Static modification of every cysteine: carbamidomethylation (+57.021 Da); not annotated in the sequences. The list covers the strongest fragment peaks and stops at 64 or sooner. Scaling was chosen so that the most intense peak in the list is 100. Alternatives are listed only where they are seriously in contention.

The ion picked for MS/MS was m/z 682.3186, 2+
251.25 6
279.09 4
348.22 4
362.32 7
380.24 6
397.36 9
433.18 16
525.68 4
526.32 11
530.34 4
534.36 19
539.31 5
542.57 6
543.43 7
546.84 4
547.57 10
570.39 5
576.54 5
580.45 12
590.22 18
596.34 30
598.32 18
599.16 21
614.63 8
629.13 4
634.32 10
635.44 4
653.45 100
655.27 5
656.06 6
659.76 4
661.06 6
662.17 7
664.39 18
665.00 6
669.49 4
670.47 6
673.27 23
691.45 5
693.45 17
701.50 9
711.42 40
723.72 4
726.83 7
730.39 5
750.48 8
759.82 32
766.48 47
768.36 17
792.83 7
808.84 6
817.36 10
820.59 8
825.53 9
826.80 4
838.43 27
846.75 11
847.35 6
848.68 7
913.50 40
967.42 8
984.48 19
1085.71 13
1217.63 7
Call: DYTAFIGGDNYK [0.90]
PTMs: none; Formula: C62H86N14O21; Share of listed intensity explained: 58%; Measured neutral mass: 1362.623 Da; Order taken from the database: D1-Y2, D9-Y11
Ions assigned: 251.25 = a2 | 279.09 = b2 | 362.32 = b3-H2O | 380.24 = b3 | 433.18 = b4-H2O | 534.36 = y10-H2O²⁺ | 539.31 = y4 | 543.43 = y10²⁺ | 570.39 = a5 | 580.45 = b5-H2O | 596.34 = y5 | 598.32 = b5 | 653.45 = y6 | 673.27 = precursor-H2O²⁺ | 693.45 = b6-H2O | 711.42 = b6 | 750.48 = b7-H2O | 766.48 = y7 | 768.36 = b7 | 825.53 = b8 | 913.50 = y8 | 984.48 = y9 | 1085.71 = y10 | 1217.63 = b11

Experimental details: Sample conditions: material: root nodule bacteroids. Cleaved with trypsin. Precursors were fragmented using CID; instrument: LTQ Orbitrap. MS2 resolution: low (0.5 m/z tolerance).